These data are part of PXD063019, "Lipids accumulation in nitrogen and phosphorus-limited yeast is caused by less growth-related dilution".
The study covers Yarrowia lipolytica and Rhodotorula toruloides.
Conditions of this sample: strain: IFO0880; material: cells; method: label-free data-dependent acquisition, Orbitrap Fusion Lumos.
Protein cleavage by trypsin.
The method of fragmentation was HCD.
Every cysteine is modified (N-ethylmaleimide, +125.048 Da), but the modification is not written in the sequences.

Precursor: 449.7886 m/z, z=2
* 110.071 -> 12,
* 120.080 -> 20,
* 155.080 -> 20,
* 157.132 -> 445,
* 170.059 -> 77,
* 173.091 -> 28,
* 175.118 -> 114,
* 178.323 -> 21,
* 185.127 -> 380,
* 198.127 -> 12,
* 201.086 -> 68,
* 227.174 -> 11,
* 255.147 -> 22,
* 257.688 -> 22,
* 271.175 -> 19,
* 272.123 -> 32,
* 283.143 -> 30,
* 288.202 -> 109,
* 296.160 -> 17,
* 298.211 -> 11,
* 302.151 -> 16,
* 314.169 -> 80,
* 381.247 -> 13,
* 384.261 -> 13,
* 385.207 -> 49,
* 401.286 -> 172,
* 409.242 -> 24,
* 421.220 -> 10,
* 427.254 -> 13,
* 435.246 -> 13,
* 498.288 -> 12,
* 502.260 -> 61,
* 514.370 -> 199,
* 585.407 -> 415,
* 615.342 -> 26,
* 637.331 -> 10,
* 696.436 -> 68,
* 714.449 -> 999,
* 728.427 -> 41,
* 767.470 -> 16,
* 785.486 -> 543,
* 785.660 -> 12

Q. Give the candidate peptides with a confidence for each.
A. LAEALLLR - confident, 99%

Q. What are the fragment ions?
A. 157.13 = a2 | 173.09 = int AE-CO | 175.12 = y1 | 185.13 = b2 | 201.09 = int AE | 227.17 = int LL | 257.69 = y4^2 | 271.18 = y2-NH3 | 272.12 = int AEA | 288.20 = y2 | 296.16 = b3-H2O | 298.21 = int ALL | 314.17 = b3 | 384.26 = y3-NH3 | 385.21 = b4 | 401.29 = y3 | 427.25 = int EALL | 498.29 = b5 | 514.37 = y4 | 585.41 = y5 | 696.44 = y6-H2O | 714.45 = y6 | 767.47 = y7-H2O | 785.49 = y7

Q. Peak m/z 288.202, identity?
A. m/z 288.202 represents y2, namely the last 2 residues (LR), charge 1+.

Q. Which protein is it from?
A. Nonsense-mediated mRNA decay protein (Rt10032_c02g0863, A0A511KA65, Rhodotorula toruloides), residues 789 to 796 (shared; other genes: 2).

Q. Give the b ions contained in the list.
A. b2, b3, b4 and b5.